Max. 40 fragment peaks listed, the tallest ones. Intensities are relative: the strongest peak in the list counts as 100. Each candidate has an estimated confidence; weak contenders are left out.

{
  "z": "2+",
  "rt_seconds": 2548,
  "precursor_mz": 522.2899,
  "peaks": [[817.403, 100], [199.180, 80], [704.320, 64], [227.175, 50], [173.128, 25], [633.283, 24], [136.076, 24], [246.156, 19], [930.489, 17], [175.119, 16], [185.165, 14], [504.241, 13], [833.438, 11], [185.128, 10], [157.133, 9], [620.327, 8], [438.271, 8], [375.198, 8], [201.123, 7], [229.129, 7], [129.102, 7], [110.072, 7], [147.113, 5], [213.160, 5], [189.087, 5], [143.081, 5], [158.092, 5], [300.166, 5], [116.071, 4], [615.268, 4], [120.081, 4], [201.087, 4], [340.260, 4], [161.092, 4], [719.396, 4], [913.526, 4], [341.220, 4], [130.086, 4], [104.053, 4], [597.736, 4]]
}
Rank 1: ILLAEEEAR
P(correct): 99%
Mods: none
Chemical formula: C45H78N12O16
Monoisotopic mass: 1042.5659 Da
Explained intensity: 72%
Bonds covered: 8 of 8
From protein: IP13321p (Dmel\CG15784, Q9W4C1)
Location: 72-80
Organism: Drosophila melanogaster
Neutral mass: 1042.565 Da
Residues the ladder does not order: none
Annotated peaks:
y1+	175.119
y2+	246.156
y3+	375.198
y4+	504.241
y5+	633.283
y6+	704.320
y7+	817.403
y8+	930.489
b2+	227.175
b3+	340.260
y1-NH3+	158.092
y2-NH3+	229.129
y5-H2O+	615.268
a2+	199.180
int. LA-CO	157.133
int. LA	185.128
int. AE	201.087

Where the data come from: Organism(s): Drosophila melanogaster. Enzyme used for proteolysis: trypsin. Instrument = Q Exactive; fragmentation = HCD.